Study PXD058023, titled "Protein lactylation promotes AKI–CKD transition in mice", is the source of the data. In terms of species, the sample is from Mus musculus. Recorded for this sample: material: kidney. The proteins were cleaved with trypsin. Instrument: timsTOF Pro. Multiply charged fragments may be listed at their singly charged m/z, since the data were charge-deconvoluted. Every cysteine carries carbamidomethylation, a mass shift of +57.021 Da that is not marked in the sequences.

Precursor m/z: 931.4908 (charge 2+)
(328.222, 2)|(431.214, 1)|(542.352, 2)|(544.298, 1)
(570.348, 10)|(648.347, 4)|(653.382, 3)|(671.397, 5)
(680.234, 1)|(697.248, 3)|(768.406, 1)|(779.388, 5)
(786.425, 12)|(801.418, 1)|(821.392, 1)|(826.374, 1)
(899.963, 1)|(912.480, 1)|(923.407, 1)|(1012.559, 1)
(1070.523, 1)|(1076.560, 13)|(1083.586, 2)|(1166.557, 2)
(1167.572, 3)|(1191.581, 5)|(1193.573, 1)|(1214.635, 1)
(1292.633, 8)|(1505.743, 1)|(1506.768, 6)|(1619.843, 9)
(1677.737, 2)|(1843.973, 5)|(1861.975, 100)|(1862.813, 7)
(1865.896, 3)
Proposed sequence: LEIK(hib)TDPSIMGGM(ox)IVR
Estimated confidence: 40%
Fragment matches: 328.22 [a3] | 431.21 [internal-K(hib)TD] | 542.35 [a4] | 544.30 [internal-IK(hib)TD] | 570.35 [b4] | 648.35 [y6] | 653.38 [b5-18] | 671.40 [b5] | 768.41 [b6-18] | 779.39 [y7] | 786.43 [b6] | 801.42 [y14-18^2] | 1012.56 [y10-64] | 1076.56 [y10] | 1083.59 [b9] | 1191.58 [y11] | 1214.64 [b10] | 1292.63 [y12] | 1506.77 [y13] | 1619.84 [y14] | 1861.98 [parent]